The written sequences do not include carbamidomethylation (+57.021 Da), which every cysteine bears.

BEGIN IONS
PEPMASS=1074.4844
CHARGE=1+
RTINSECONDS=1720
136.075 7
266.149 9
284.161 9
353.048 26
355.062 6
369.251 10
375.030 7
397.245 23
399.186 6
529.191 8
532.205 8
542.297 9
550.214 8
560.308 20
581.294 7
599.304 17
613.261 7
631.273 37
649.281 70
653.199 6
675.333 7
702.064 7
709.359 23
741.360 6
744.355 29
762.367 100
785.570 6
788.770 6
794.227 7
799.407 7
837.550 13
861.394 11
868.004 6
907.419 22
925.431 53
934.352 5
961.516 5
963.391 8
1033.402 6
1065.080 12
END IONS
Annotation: 136.075 Imm-Y; 266.149 internal PSV-H2O; 284.161 internal PSV; 397.245 internal PSVL; 399.186 internal DPSV; 532.205 b5-H2O; 550.214 b5; 560.308 internal PSVLY; 631.273 b6-H2O; 649.281 b6; 709.359 y6; 744.355 b7-H2O; 762.367 b7; 907.419 b8-H2O; 925.431 b8
Matches:
1) YSDPSVLYM (very high)
Modifications: none
Elemental formula: C49H71N9O16S
Share of listed intensity explained: 66%
Backbone bonds with an ion: 5 of 8
Taxon: Homo sapiens
Residues whose order the peaks leave open: Y1-D3, P4-S5

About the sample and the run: Sample source (organism): Homo sapiens. Experimental condition: strain: A375; material: melanoma cells; genotype: wild type; extract: MHC class I immunopeptides (mild acid elution); method: Orbitrap Astral, data dependent acquisition. Protease treatment was omitted before the peptides were measured. Fragmentation by HCD.